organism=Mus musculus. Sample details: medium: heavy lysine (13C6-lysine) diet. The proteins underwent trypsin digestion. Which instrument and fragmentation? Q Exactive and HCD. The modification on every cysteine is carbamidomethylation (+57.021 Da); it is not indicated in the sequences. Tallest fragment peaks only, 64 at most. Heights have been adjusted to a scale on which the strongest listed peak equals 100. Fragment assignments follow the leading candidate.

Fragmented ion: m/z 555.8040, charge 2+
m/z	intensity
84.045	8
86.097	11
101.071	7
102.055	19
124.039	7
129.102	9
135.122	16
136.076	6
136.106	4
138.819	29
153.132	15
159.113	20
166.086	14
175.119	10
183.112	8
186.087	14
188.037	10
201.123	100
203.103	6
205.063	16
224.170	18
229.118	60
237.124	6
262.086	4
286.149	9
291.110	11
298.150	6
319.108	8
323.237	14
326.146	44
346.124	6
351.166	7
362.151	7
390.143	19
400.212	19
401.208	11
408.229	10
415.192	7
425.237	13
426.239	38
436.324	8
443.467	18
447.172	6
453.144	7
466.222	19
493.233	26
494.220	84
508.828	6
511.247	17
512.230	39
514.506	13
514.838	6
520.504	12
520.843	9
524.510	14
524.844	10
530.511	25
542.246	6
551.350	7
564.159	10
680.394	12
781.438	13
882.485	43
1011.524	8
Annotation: 84.045 imm(E-H2O) | 86.097 imm(L/I) | 102.055 imm(E) | 135.122 y(1)-H2O | 136.106 y(1)-NH3 | 153.132 y(1) | 201.123 a(2) | 224.170 y(2) | 229.118 b(2) | 323.237 y(3) | 346.124 internal TED | 436.324 y(4) | 447.172 internal TTED | 542.246 b(5)-H2O | 551.350 y(5) | 680.394 y(6) | 781.438 y(7) | 882.485 y(8) | 1011.524 y(9)
Matches:
1. VETTEDLVAK(+6.02): 99%
PTMs: a heavy SILAC label on K10; Molecular formula: C41[13C]6H81N11O19; Calculated monoisotopic mass: 1109.5911 Da; Intensity explained: 35%; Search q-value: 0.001; Protein's organism: Mus musculus; Observed mass: 1109.593 Da; Order taken from the database: none